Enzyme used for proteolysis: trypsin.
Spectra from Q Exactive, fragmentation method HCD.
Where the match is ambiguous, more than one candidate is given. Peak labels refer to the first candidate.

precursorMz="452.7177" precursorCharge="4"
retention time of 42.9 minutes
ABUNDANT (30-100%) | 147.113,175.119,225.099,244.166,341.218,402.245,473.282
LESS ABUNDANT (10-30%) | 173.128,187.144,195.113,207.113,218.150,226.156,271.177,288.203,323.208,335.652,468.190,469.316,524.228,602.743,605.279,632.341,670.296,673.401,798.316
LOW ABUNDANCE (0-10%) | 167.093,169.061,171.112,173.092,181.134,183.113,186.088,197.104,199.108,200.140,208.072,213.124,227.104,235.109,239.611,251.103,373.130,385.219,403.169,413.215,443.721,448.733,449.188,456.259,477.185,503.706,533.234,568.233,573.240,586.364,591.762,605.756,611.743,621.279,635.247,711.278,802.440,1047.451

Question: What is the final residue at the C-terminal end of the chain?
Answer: R = arginine.

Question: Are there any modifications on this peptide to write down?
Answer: No, there is none to report.

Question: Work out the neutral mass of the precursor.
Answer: Evaluating 4 × (m/z − 1.00728) gives 1806.842 Da.

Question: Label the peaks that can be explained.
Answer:
175.12 → y1+ +R
288.20 → y2+ +I
402.25 → y3+ +N
473.28 → y4+ +A
586.36 → y5+ +I
673.40 → y6+ +S
802.44 → y7+ +E
225.10 → b2+ +SH
635.25 → b6+
798.32 → b7+ +Y
468.19 → b8++ +H
503.71 → b9++ +A
568.23 → b10++ +E
611.74 → b11++ +S
271.18 → y2-NH3+
385.22 → y3-NH3+
456.26 → y4-NH3+
602.74 → b11-H2O++
197.10 → a2+

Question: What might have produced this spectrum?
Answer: SHGSHEYHAESIANIR
Reliability: almost certain
Alternative assignments: nothing close

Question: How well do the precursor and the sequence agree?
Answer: m/z (calc) = 452.7172; error = +1.1 ppm.